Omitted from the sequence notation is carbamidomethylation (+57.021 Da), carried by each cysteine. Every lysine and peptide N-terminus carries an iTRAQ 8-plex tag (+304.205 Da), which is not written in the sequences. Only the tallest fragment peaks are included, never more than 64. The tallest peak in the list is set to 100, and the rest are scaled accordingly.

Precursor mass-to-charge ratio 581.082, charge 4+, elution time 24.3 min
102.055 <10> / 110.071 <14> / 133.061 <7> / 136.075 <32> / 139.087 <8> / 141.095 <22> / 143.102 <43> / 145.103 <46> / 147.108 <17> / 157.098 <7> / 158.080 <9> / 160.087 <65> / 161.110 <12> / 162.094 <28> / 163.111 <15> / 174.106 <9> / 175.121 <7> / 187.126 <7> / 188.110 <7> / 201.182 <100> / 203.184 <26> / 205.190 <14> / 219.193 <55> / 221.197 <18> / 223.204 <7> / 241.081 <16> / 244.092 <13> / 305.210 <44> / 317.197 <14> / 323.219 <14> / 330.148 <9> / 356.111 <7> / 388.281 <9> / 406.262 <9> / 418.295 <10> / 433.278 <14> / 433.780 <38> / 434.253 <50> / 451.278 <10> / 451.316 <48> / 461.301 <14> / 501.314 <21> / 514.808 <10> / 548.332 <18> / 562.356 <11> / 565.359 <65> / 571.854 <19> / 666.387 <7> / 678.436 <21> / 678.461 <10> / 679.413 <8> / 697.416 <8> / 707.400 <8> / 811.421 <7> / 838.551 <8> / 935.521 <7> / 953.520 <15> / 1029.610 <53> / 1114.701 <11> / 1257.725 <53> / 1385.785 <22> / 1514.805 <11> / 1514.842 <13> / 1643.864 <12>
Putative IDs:
1) EKYIDQEELNK - 99%
PTMs: only the fixed ones; Chemical formula: C82[13C]21H169N24[15N]3O32; Matched intensity: 38%; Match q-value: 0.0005; Neutral mass: 2320.299 Da; Stretches of unproven order: none
Annotated peaks: 451.316 [y1]; 565.359 [y2]; 678.436 [y3]; 434.253 [b1]; 433.780 [b2^2]; 1029.610 [b3]; 571.854 [b4^2]; 1257.725 [b5]; 1385.785 [b6]; 1643.864 [b8]; 548.332 [y2-NH3]; 935.521 [y10-H2O^2]; 406.262 [a1]; 838.551 [a2]; 102.055 [E immonium]; 136.075 [Y immonium]; 305.210 [tag ion]

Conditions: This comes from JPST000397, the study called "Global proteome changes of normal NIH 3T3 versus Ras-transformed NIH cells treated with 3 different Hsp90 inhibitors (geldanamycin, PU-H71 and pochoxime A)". The biological material was derived from Mus musculus. Recorded for this sample: material: cultured fibroblast cells; time: 24 h treatment; medium: DMEM with 10% fetal bovine serum; mixed in run: normal NIH-3T3 and Ras-transformed NIH-3T3 cells treated with vehicle (DMSO), geldanamycin, PU-H71 or pochoxime A. Proteins were subjected to digestion with trypsin. Acquisition instrument: TripleTOF 5600.